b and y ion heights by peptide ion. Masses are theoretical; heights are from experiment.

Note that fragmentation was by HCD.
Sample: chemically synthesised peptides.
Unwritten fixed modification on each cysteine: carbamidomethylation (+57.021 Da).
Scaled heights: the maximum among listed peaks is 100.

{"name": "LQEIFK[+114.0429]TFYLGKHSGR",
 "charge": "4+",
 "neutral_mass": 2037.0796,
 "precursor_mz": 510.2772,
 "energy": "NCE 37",
 "mz": [175.119,228.619,232.140,242.150,292.667,319.172,321.178,371.193,377.720,456.231,459.251,484.277,518.944,532.785,583.309,584.326,641.348,642.339,704.378,754.432,777.912,917.495,1064.564,1165.611],
 "rel": [11,21,7,36,3,29,19,30,23,63,32,6,4,22,36,18,100,26,13,52,7,38,15,20],
 "label": ["y1","y4++","y2","b2","y5++","y3","y6++","b3","y7++","y4","y8++","b4","y12+++","y9++","y10++","y5","y6","y15+++","y11++","y7","y12++","y8","y9","y10"]}

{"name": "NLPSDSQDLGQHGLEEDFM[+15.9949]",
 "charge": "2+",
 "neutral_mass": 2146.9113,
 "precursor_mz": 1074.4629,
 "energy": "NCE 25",
 "mz": [166.053,228.134,313.122,325.187,428.149,557.191,686.234,856.339,857.364,960.899,970.448,991.940,993.398,1017.441,1178.478,1291.562,1292.587,1406.589,1462.692,1591.735,1621.680,1920.792],
 "rel": [5,6,9,2,3,2,2,2,1,100,2,2,3,4,7,4,2,2,2,1,2,3],
 "label": ["y1","b2","y2","b3","y3","y4","y5","y7","b8","y17++","b9","b18++","y8","y18++","y10","y11","b12","y12","b14","b15","y14","y17"]}

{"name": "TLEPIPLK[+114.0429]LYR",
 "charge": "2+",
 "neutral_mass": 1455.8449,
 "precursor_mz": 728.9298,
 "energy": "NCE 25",
 "mz": [175.119,215.139,338.182,344.182,441.234,451.266,452.274,508.816,554.318,557.343,621.864,678.406,693.404,903.541,1016.625,1113.678,1242.720],
 "rel": [5,44,4,29,10,5,39,3,11,97,27,3,5,100,6,92,18],
 "label": ["y1","b2","y2","b3","b4","y3","y6++","y7++","b5","y8++","y9++","y10++","y4","y6","y7","y8","y9"]}

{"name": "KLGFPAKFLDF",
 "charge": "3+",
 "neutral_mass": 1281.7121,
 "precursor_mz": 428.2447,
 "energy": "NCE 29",
 "mz": [166.086,242.186,272.168,281.113,299.208,419.229,445.268,446.276,501.810,541.266,543.329,559.324,614.366,669.361,740.398,742.461,837.451],
 "rel": [100,6,2,22,7,14,8,54,10,1,2,45,7,10,6,7,2],
 "label": ["y1","b2","b5++","y2","b3","y7++","b8++","b4","b9++","y4","b5","b10++","b6","y5","y6","b7","y7"]}

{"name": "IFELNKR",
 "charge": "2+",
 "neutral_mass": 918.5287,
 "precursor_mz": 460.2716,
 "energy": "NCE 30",
 "mz": [175.119,261.160,265.674,330.195,390.202,417.257,530.341,659.383,745.424],
 "rel": [9,21,7,2,6,66,100,18,2],
 "label": ["y1","b2","y4++","y5++","b3","y3","y4","y5","b6"]}

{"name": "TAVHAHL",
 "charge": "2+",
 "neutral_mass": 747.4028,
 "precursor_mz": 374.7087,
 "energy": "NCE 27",
 "mz": [132.102,173.092,239.132,269.161,272.160,288.666,309.161,324.185,340.198,409.219,477.257,480.257,576.325,617.315,647.362],
 "rel": [12,100,37,73,12,87,18,53,52,14,98,24,99,17,33],
 "label": ["y1","b2","y4++","y2","b3","y5++","b6++","y6++","y3","b4","y4","b5","y5","b6","y6"]}

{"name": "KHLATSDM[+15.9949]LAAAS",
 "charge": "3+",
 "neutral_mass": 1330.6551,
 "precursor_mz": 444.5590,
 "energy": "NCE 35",
 "mz": [106.050,177.087,266.161,276.169,377.198,379.245,450.282,450.716,507.258,542.776,551.330,578.295,638.362,753.389,900.424,1013.508],
 "rel": [100,25,6,1,15,8,8,75,38,22,3,5,2,7,16,3],
 "label": ["y1","y2","b2","b5++","b7++","b3","b4","b8++","b9++","b10++","b5","b11++","b6","b7","b8","b9"]}

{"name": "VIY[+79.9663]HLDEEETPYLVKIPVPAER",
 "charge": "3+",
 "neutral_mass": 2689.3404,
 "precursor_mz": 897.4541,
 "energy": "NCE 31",
 "mz": [175.119,213.160,456.189,472.251,504.814,593.248,655.271,668.373,691.414,703.797,706.332,741.938,781.457,785.329,821.359,841.871,870.980,909.552,950.402,993.015,1008.620,1011.995,1049.557,1118.086,1121.704,1208.487,1309.535,1381.820,1569.651,1682.735],
 "rel": [7,3,5,5,3,5,5,100,8,5,5,4,35,8,5,4,3,28,5,13,16,9,8,4,6,6,10,5,3,3],
 "label": ["y1","b2","b3","y4","y9++","b4","b10++","y6","y12++","b11++","b5","y13++","y7","b12++","b6","b13++","y15++","y8","b7","y17++","y9","b16++","y18++","y19++","y10","b9","b10","y12","b12","b13"]}

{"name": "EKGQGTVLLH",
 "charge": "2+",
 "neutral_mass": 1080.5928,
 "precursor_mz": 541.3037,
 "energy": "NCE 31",
 "mz": [156.077,258.145,269.161,315.166,382.245,443.225,476.782,481.313,582.361,639.382,700.362,767.441,813.446,824.462,926.531],
 "rel": [100,3,15,3,9,2,11,3,2,11,1,3,3,26,6],
 "label": ["y1","b2","y2","b3","y3","b4","y9++","y4","y5","y6","b7","y7","b8","y8","b9"]}

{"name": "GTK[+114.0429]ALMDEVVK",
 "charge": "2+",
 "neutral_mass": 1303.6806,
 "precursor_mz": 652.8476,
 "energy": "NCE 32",
 "mz": [147.113,159.076,246.181,345.250,401.214,472.251,474.292,573.813,585.336,589.319,624.337,720.360,833.444,904.481,1059.514,1146.619],
 "rel": [33,3,22,10,27,12,18,38,8,18,15,45,73,100,6,6],
 "label": ["y1","b2","y2","y3","b3","b4","y4","y9++","b5","y5","y10++","y6","y7","y8","b9","y9"]}

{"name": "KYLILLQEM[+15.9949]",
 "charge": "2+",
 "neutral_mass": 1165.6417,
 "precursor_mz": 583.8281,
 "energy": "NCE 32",
 "mz": [166.053,292.166,295.096,372.755,405.250,423.154,501.305,518.334,536.238,631.418,649.323,744.502,762.407,872.560,1001.603],
 "rel": [100,9,57,2,34,34,5,68,26,63,17,37,3,20,12],
 "label": ["y1","b2","y2","b6++","b3","y3","b8++","b4","y4","b5","y5","b6","y6","b7","b8"]}

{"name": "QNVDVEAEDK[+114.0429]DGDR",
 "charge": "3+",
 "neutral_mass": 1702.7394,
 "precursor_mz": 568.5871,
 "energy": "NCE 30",
 "mz": [175.119,243.109,290.146,342.177,347.167,352.670,410.183,457.204,462.194,474.704,510.223,556.273,574.744,624.279,679.297,681.792,685.315,704.332,731.326,788.348,819.359,885.395,948.402,1019.439,1148.481,1247.550,1362.577],
 "rel": [34,23,5,7,76,21,36,12,100,13,48,9,40,42,4,42,10,46,22,4,88,9,59,64,30,2,5],
 "label": ["y1","b2","y2","b3","y3","y5++","y6++","b4","y4","y7++","y8++","b5","y9++","y10++","b11++","y11++","b6","y5","y12++","y13++","y6","b8","y7","y8","y9","y10","y11"]}